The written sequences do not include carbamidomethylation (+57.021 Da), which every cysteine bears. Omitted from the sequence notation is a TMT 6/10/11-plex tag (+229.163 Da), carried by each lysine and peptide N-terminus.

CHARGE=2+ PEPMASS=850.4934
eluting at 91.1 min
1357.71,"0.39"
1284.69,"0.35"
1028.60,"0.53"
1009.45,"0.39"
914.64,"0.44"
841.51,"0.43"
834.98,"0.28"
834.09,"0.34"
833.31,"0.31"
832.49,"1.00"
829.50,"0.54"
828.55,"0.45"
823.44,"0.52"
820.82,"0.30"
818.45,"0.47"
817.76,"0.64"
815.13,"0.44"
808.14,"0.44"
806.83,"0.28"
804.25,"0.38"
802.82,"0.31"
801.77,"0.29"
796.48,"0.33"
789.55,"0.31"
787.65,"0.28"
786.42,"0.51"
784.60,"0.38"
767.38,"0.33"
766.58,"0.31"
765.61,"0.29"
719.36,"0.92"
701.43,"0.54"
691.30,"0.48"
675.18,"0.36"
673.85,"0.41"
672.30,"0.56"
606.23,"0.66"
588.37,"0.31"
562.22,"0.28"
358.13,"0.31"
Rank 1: LSLEIEQLELQR, 0.90
PTMs: only the fixed ones
Monoisotopic mass: 1698.9719 Da
Error: +0.2 ppm
Explained intensity: 21%
Bond coverage: 4 of 11
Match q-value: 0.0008
Species: Homo sapiens
Observed mass: 1698.972 Da
Order taken from the database: S2-E4, I5-E6, Q7-E9, L10-R12
Fragment assignments: 672.30 -> b4; 767.38 -> b5-H2O; 786.42 -> y6; 841.51 -> precursor-H2O++; 914.64 -> b6; 1028.60 -> y8; 1284.69 -> b9; 1357.71 -> y11

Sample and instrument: The sample was prepared from Homo sapiens. BALF supernatant filtered, concentrated, albumin/IgG depleted, acetone precipitated, FASP trypsin digestion, TMT 10-plex labelling, pooled, C18 StageTip high-pH fractionation (10 fractions); nanoLC C18, Orbitrap Fusion Lumos, positive DDA SPS-MS3. Sample details: material: bronchoalveolar lavage fluid supernatant; mixed groups: active TB pretreatment and end of treatment in one TMT set; extract: albumin and IgG depleted, C18 StageTip fractionated peptides; fraction: fraction 4. Digestion of the proteins employed trypsin. Spectra were acquired by CID fragmentation; the instrument was Orbitrap Fusion Lumos. The fragment scans are low resolution (about ±0.5 m/z).